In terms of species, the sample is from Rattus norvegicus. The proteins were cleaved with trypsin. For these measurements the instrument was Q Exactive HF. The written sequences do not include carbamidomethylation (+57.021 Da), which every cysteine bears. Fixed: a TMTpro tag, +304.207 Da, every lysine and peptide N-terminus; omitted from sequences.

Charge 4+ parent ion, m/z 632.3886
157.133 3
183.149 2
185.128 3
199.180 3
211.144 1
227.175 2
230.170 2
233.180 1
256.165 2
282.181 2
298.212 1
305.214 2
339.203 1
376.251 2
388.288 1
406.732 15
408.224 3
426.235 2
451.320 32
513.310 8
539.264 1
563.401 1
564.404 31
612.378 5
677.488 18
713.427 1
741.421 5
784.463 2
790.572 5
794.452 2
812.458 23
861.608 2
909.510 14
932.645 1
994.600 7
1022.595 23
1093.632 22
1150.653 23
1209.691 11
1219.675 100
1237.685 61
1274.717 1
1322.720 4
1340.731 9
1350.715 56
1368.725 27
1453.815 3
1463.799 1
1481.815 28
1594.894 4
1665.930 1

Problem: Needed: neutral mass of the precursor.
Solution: 2525.525 Da, found by subtracting 1.00728 from the m/z and multiplying the difference by 4.

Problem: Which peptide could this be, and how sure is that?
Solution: AHVEAPIAGSMILAAILLK 99%

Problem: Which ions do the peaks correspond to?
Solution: b10-H2O = 1219.675, b10 = 1237.685, b11-H2O = 1350.715, y1 = 451.320, y2 = 564.404, b12 = 1481.815, b11 = 1368.725, b9 = 1150.653, b7 = 1022.595, b5 = 812.458, b8 = 1093.632, y3 = 677.488, b5^2+ = 406.732, b6 = 909.510, a10 = 1209.691, a11 = 1340.731, b2 = 513.310, a7 = 994.600, b3 = 612.378, b4 = 741.421, y4 = 790.572, b13 = 1594.894, internal IL-CO = 199.180, internal IA = 185.128, a12 = 1453.815, internal IA-CO = 157.133, y5 = 861.608, internal PI-CO = 183.149, internal IL = 227.175, internal API = 282.181, cleaved tag = 305.214, b1 = 376.251, internal LAA = 256.165, b5-H2O = 794.452, internal PIAGS = 426.235, a5 = 784.463, internal PI = 211.144, y6 = 932.645, a4 = 713.427, internal ILA = 298.212, internal PIAG = 339.203, b12-H2O = 1463.799, b14 = 1665.930

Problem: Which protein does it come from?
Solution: NADH-ubiquinone oxidoreductase chain 4 (Mt-nd4, P05508), residues 219 to 237; number of other genes with the same peptide: 2.

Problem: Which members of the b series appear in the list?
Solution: b1, b2, b3, b4, b5, b6, b7, b8, b9, b10, b11, b12, b13 and b14.

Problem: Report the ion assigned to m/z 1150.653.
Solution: That peak, m/z 1150.653, is b9: the first 9 residues (AHVEAPIAG), charge 1+.

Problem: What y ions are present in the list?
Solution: y1, y2, y3, y4, y5 and y6.